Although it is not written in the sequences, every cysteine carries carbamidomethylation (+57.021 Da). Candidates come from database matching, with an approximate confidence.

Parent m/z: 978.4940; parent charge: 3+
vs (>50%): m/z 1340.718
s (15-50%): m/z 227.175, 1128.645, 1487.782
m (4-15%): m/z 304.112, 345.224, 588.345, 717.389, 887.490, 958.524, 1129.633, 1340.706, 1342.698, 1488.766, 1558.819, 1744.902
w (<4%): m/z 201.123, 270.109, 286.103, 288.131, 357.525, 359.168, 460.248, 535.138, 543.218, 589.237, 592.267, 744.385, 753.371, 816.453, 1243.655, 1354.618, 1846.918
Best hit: ILSTDVDASWTWAFPDGLAAVEKDVAR
Probability correct: 99%
PTMs: none | Calculated monoisotopic mass: 2932.4607 Da | Precursor mass error: -0.2 ppm | Matched intensity: 81% | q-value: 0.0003 | Protein: Uricase (BJF96_g1871, A0A2J8EDF5) | Residues: 175-201 | Taxon: Verticillium dahliae
Peaks accounted for: y13 (1340.72) | b2 (227.18) | y14 (1487.78) | y11 (1128.65) | y9 (958.52) | int STD (304.11) | y15 (1558.82) | y8 (887.49) | y6 (717.39) | y3 (345.22) | y5 (588.35) | y16 (1744.90) | int LS (201.12) | y7 (816.45) | int WT (288.13) | int TWA (359.17) | y12 (1243.66) | int PDG (270.11) | y4 (460.25) | int STD-18 (286.10) | b7 (744.39)

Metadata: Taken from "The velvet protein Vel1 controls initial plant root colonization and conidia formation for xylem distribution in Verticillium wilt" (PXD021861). Sample from Verticillium dahliae JR2. Enzyme used for proteolysis: trypsin. The mass spectrometer was Q Exactive HF. Note that fragments of known charge are reported as if singly charged.